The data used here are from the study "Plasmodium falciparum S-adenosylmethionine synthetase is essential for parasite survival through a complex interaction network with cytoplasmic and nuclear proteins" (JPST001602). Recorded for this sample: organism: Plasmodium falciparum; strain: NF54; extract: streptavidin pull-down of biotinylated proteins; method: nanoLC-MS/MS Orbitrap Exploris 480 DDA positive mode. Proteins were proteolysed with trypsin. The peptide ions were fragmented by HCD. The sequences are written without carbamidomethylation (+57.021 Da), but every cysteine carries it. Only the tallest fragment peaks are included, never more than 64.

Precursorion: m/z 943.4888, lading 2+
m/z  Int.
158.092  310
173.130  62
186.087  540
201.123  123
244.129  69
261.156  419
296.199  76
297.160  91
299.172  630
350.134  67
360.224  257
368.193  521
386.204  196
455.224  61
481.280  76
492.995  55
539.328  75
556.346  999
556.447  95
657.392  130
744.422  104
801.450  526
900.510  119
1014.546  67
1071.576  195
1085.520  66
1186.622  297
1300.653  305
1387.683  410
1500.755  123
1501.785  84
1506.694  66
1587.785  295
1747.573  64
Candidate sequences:
1) NAISLSNN[Deamidated]GNVGSTPVVNK, 98%
Modified residues: deamidation on N8 | Theoretical neutral mass: 1884.9541 Da | Mass error: +4.7 ppm | Intensity explained: 92% | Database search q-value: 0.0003 | Precursor neutral mass: 1884.963 Da
Fragment assignments:
261.156 y2+
360.224 y3+
556.346 y5+
657.392 y6+
744.422 y7+
801.450 y8+
900.510 y9+
1014.546 y10+
1071.576 y11+
1186.622 y12+
1300.653 y13+
1387.683 y14+
1500.755 y15+
1587.785 y16+
186.087 b2+
299.172 b3+
386.204 b4+
1085.520 b11+
244.129 y2-NH3+
539.328 y5-NH3+
368.193 b4-H2O+
481.280 b5-H2O+
158.092 a2+
173.130 IS-CO internal
201.123 IS internal
296.199 PVV internal